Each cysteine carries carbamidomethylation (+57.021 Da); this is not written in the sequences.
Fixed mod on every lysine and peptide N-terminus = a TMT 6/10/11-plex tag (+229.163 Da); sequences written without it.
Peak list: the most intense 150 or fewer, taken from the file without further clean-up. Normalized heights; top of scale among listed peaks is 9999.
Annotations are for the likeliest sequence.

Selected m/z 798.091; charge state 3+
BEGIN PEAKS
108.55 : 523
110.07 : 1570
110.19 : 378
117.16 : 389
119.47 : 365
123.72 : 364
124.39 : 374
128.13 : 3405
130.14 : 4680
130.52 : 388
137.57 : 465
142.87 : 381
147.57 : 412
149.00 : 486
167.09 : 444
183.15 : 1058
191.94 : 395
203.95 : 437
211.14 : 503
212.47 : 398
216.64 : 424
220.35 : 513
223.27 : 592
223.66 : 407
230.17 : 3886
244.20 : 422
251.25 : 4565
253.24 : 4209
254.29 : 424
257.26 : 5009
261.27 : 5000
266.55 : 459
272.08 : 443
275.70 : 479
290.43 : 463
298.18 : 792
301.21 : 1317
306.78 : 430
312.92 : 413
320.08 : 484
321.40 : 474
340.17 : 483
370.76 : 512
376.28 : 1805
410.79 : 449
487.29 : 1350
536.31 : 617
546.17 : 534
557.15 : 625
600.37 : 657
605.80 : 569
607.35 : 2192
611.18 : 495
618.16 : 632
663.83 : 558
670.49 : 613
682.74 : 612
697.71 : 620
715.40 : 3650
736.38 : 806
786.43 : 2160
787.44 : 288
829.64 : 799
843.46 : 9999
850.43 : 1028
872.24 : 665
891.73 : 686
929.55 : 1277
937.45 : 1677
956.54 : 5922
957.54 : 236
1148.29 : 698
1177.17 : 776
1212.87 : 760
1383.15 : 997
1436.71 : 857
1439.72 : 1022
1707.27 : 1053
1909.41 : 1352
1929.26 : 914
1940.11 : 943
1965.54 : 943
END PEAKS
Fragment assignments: 843.46 (b6), 956.54 (b7), 130.14 (reporter ion), 230.17 (intact tag), 715.40 (b4), 128.13 (reporter ion), 607.35 (y3), 786.43 (b5), 376.28 (y1), 937.45 (y6), 487.29 (b2), 301.21 (b1), 850.43 (y5), 1436.71 (y11), 736.38 (y4), 298.18 (int. PLS), 600.37 (b3), 536.31 (y2), 787.44 (b5 isotope), 957.54 (b7 isotope)
Best candidate: AWIDAGLPLSTTSNEACK
Est. probability: 99%
Bond coverage: 13 of 17
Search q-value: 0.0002
Organism: Mytilus galloprovincialis
Neutral mass: 2391.251 Da
Order not shown by the fragments: P8-T12

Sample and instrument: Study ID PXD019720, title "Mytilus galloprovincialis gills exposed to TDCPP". Origin (species): Mytilus galloprovincialis. The sample: run type: fraction series; material: gills; mixed conditions: control, solvent control (acetone) and TDCPP 10 µg/L at 7 and 28 days; extract: high pH reversed-phase peptide fraction; fraction: fraction 6. Protease used: trypsin. Run on LTQ Orbitrap Elite.